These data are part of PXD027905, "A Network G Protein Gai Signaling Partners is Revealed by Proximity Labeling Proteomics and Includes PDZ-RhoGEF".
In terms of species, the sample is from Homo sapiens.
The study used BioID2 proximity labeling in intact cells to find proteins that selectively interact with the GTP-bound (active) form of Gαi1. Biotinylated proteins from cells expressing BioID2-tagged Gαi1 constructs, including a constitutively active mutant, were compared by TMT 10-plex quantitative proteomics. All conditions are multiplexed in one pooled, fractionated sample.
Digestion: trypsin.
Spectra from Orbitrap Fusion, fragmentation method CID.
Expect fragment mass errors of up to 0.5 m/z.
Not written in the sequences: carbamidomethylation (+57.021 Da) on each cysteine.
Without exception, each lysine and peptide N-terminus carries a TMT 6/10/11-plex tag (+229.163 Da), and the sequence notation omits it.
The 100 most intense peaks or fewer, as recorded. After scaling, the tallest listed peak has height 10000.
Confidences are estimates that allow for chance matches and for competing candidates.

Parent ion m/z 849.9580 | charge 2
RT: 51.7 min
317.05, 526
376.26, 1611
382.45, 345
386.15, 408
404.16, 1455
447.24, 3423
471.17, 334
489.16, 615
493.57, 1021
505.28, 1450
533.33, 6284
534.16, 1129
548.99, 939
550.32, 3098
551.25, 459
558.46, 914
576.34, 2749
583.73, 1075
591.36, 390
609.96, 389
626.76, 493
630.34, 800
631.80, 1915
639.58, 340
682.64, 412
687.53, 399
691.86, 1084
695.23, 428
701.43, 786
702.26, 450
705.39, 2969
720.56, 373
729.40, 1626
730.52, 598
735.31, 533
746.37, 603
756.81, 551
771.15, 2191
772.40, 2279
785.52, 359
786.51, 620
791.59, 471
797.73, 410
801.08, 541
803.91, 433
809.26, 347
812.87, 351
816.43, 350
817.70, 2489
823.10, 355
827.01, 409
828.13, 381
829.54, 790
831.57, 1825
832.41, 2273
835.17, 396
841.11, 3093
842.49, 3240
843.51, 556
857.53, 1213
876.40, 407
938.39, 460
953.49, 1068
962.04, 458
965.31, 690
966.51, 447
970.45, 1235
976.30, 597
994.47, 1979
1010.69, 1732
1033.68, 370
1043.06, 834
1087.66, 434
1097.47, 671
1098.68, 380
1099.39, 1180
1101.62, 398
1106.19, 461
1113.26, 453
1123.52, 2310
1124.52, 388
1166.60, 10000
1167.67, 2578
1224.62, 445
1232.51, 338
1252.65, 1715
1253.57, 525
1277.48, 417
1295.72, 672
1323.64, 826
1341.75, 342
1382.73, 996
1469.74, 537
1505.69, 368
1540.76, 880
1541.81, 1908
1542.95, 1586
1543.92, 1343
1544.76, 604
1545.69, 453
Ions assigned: [(447.24, "y2"), (576.34, "y3"), (705.39, "y4"), (842.49, "y5"), (970.45, "y6"), (1166.60, "y8"), (583.73, "y8++"), (1382.73, "y10"), (691.86, "y10++"), (317.05, "b1"), (404.16, "b2"), (533.33, "b3"), (630.34, "b4"), (729.40, "b5"), (857.53, "b6"), (994.47, "b7"), (1123.52, "b8"), (1252.65, "b9"), (1323.64, "b10"), (953.49, "y6-NH3"), (386.15, "b2-H2O"), (505.28, "a3"), (701.43, "a5"), (1224.62, "a9"), (376.26, "y1 or a2"), (841.11, "prec-H2O++"), (534.16, "b3 M+1"), (730.52, "b5 M+1"), (843.51, "y5 M+1"), (1124.52, "b8 M+1"), (1167.67, "y8 M+1"), (1253.57, "b9 M+1")]
Peptide: SSEPVQHEEAK
Conf.: 0.99
Chemical formula: C67[13C]8H121N17[15N]2O25
Mass error: +1.4 ppm
Explained intensity: 54%
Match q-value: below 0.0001
Protein: Isoform 6 of Tight junction protein 2 (TJP2, Q9UDY2-6)
Location: 956-966
Protein's organism: Homo sapiens
Precursor neutral mass: 1697.901 Da
Stretches of unproven order: none